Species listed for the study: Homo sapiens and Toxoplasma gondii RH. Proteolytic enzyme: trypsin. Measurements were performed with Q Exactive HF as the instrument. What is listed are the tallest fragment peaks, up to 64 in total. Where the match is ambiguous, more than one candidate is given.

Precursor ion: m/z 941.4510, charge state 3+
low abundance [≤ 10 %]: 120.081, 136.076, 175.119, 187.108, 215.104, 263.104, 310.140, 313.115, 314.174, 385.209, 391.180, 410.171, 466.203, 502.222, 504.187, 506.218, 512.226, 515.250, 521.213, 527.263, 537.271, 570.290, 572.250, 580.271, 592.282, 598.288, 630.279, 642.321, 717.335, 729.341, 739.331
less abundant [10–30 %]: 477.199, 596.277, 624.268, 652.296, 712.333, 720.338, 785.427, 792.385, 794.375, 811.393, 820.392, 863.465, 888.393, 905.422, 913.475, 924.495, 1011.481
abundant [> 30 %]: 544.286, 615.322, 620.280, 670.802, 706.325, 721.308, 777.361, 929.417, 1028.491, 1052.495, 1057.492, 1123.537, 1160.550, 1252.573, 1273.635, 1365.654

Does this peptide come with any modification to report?
No.

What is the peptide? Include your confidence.
NHGPDVPPDVQDSVLEAFQASLDDEK (prob. 90%)

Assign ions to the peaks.
imm(F) = 120.08 | internal SV = 187.11 | internal DV = 215.10 | internal PPD = 310.14 | internal LEA = 314.17 | y3+ = 391.18 | b5-NH3+ = 504.19 | y4+ = 506.22 | b5+ = 521.21 | internal PPDVQ = 537.27 | a6+ = 592.28 | b6+ = 620.28 | internal PPDVQD = 652.30 | b13-H2O++ = 670.80 | y6+ = 706.33 | b7+ = 717.34 | b14-H2O++ = 720.34 | b14++ = 729.34 | y7+ = 777.36 | y8-NH3+ = 888.39 | y8+ = 905.42 | b9+ = 929.42 | b10+ = 1028.49 | y9+ = 1052.50 | y10+ = 1123.54 | y11+ = 1252.57 | y12+ = 1365.65

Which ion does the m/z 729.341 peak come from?
You are looking at b14++ at m/z 729.341, which corresponds to the first 14 residues (NHGPDVPPDVQDSV), charge 2+.

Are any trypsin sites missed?
No.